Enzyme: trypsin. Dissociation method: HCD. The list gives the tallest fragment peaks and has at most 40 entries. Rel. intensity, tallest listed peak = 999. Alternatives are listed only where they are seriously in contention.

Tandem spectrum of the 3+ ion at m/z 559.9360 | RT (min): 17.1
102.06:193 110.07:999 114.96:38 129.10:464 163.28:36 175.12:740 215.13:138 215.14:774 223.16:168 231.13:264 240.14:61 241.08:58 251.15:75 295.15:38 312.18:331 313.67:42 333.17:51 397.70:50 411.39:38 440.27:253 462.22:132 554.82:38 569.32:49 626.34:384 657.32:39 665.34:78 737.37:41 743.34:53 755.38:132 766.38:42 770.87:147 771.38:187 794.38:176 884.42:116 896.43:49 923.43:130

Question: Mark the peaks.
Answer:
y1	175.12
y2	312.18
y3	440.27
y4	569.32
y5	626.34
y5++	313.67
y6	755.38
y7	884.42
y12++	770.87
b2	251.15
b5	665.34
b5++	333.17
b6	794.38
b6++	397.70
b7	923.43
b7++	462.22
y2-NH3	295.15
y6-H2O	737.37
b12-H2O++	743.34
a2	223.16
a6	766.38
immonium E	102.06
immonium H	110.07
y12++ isotope	771.38

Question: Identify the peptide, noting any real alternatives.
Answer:
* HLREEEEEGEKHR | 0.99